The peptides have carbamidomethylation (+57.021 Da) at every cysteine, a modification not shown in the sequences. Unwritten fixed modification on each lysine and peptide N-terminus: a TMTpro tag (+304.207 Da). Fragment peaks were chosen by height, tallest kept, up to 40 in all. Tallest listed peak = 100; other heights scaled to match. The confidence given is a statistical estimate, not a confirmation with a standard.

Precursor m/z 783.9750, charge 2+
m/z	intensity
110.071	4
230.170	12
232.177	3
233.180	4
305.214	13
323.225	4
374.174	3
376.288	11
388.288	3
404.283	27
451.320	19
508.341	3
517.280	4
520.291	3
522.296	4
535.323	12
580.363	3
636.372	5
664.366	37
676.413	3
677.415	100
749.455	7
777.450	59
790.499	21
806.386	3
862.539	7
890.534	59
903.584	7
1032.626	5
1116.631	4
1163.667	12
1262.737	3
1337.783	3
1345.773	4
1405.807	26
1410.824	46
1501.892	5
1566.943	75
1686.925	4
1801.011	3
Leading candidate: VMELLPEK
Estimated confidence: 99%
Modified residues: only the fixed ones
Calculated monoisotopic mass: 1565.9348 Da
Mass error: +0.4 ppm
Intensity explained: 77%
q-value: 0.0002
Neutral mass: 1565.935 Da
Order not fixed by the main ion series: none
Peak identities:
  305.214 whole tag
  374.174 MEL internal
  376.288 a1+
  404.283 b1+
  451.320 y1+
  535.323 b2+
  580.363 y2+
  636.372 a3+
  664.366 b3+
  677.415 y3+
  749.455 a4+
  777.450 b4+
  790.499 y4+
  862.539 a5+
  890.534 b5+
  903.584 y5+
  1032.626 y6+
  1116.631 b7+
  1163.667 y7+
  1566.943 precursor+

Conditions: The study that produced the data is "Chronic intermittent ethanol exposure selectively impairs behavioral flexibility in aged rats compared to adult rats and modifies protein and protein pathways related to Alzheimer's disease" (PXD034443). This one is from Rattus norvegicus. The sample: material: hippocampus; time: young adult (8 weeks old at start); tmt mix: ethanol gavage and water gavage rats; fraction: 8. Cleavage enzyme: trypsin. Run on Q Exactive HF.